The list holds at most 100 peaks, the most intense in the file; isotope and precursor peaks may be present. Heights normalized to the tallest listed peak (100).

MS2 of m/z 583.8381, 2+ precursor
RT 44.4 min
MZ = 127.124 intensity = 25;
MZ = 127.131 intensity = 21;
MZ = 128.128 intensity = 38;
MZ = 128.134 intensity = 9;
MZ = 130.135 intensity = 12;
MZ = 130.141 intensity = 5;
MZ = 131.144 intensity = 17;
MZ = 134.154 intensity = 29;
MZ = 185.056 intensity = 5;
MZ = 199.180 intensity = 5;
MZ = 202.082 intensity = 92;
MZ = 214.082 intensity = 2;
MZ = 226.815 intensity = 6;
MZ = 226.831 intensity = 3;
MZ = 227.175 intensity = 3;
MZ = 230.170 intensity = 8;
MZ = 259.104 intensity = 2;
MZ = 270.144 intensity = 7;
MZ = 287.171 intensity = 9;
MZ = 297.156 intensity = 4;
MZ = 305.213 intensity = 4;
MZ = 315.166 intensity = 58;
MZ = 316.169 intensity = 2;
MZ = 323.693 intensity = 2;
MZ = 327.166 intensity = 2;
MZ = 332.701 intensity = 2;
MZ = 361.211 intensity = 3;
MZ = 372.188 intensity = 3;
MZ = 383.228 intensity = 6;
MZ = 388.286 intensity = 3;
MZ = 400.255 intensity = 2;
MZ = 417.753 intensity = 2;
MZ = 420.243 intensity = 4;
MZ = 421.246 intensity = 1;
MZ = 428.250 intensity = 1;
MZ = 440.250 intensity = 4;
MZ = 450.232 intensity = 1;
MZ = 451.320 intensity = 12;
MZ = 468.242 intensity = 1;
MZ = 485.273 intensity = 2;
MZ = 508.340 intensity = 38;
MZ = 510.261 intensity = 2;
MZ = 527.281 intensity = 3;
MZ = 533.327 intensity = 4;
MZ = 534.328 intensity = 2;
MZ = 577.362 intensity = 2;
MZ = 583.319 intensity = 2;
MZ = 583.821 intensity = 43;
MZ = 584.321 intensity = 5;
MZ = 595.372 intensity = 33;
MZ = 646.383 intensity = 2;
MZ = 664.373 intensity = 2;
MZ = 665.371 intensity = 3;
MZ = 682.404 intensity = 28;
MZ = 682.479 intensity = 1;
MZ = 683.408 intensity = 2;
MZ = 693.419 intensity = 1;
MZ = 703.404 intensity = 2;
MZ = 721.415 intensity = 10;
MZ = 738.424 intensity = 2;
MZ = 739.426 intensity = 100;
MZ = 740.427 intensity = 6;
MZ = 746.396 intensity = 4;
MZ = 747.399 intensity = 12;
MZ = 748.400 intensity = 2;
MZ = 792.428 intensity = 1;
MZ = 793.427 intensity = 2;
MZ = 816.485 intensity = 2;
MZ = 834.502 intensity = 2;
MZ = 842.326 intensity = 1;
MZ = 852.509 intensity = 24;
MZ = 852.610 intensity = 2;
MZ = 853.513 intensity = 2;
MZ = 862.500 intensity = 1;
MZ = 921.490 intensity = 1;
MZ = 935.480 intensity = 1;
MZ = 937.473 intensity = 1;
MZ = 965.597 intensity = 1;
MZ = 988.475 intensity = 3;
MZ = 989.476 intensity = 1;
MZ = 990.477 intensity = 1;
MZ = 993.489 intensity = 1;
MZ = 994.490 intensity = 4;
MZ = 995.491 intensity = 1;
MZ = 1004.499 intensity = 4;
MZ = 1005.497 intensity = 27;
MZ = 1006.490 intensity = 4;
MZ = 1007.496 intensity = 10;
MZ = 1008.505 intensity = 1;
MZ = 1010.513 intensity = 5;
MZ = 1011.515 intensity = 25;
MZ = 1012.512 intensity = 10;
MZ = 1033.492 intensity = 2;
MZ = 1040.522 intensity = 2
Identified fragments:
m/z 127.124: tag reporter
m/z 127.131: tag reporter
m/z 128.128: tag reporter
m/z 128.134: tag reporter
m/z 130.135: tag reporter
m/z 130.141: tag reporter
m/z 131.144: tag reporter
m/z 134.154: tag reporter
m/z 185.056: b2-NH3
m/z 199.180: int. LL-CO
m/z 202.082: b2
m/z 227.175: int. LL
m/z 287.171: a3
m/z 297.156: b3-H2O
m/z 305.213: whole tag
m/z 315.166: b3
m/z 316.169: b3 M+1
m/z 332.701: y4-H2O 2+
m/z 361.211: y5-H2O 2+
m/z 400.255: a4
m/z 417.753: y6-H2O 2+
m/z 428.250: b4
m/z 451.320: y1
m/z 468.242: b5-NH3
m/z 485.273: b5
m/z 508.340: y2
m/z 577.362: y3-H2O
m/z 595.372: y3
m/z 682.404: y4
m/z 683.408: y4 M+1
m/z 721.415: y5-H2O
m/z 739.426: y5
m/z 740.427: y5 M+1
m/z 834.502: y6-H2O
m/z 852.509: y6
m/z 853.513: y6 M+1
m/z 965.597: y7
Rank 1: SNLLGSSGK[+304.2071] (confident, 99%)
Modified residues: a TMTpro tag on K9; Share of listed intensity explained: 70%; Bond coverage: 7 of 8; Measured neutral mass: 1165.662 Da; Order not shown by the fragments: S1-N2

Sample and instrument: Digested with trypsin. Spectra were acquired on Orbitrap Fusion Lumos.